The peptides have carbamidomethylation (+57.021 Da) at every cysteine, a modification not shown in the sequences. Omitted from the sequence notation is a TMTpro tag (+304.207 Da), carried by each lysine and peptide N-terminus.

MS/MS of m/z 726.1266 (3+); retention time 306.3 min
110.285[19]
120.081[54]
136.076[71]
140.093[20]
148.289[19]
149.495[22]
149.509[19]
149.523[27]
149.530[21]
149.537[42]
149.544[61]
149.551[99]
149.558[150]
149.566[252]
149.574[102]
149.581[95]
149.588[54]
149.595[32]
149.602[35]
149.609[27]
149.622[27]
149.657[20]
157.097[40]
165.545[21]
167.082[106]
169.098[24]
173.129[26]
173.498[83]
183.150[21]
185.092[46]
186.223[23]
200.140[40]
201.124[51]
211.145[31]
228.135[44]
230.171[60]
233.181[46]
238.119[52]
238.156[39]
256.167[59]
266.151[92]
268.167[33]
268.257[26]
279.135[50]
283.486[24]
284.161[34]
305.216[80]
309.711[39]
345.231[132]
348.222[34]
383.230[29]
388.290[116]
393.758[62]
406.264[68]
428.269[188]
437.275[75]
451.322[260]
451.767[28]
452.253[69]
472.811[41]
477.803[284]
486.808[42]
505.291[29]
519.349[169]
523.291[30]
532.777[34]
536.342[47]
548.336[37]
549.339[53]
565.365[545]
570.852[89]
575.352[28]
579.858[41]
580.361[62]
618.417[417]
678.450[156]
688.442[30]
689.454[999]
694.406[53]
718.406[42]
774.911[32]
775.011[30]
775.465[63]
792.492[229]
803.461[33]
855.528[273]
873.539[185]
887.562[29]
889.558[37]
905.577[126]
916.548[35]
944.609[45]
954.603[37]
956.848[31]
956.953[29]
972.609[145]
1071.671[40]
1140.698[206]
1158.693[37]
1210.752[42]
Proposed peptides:
#1 TIVAPSVVSILNINK [confident]
Modified residues: only the fixed ones; Formula: C87[13C]14H176N20[15N]4O27; Theoretical neutral mass: 2175.3488 Da; Mass error: +4.2 ppm; Intensity explained: 55%; Cleavages seen: 12 of 14; Protein: Kinesin-like protein KIF11 (Kif11, Q6P9P6); Position in protein: 637-651; Organism: Mus musculus
Peak labels:
157.097,int(PS-28)
167.082,int(PS-18)
169.098,int(AP)
173.129,int(SI-28)
185.092,int(PS)
200.140,int(LN-28)
201.124,int(SI)
228.135,int(LN)
266.151,int(PSV-18)
268.167,int(VAP)
284.161,int(PSV)
305.216,cleaved tag
383.230,int(PSVV)
406.264,b(1)
451.322,y(1)
519.349,b(2)
548.336,y(2)-17
565.365,y(2)
618.417,b(3)
678.450,y(3)
689.454,b(4)
775.465,y(4)-17
792.492,y(4)
855.528,b(6)-18
873.539,b(6)
905.577,y(5)
944.609,a(7)
954.603,b(7)-18
972.609,b(7)
1071.671,b(8)
1140.698,b(9)-18

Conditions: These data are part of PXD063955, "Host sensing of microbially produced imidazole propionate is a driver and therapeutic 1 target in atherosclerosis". This sample is of Mus musculus origin. The protein sample was treated with trypsin for digestion. Setup: Orbitrap Fusion, HCD.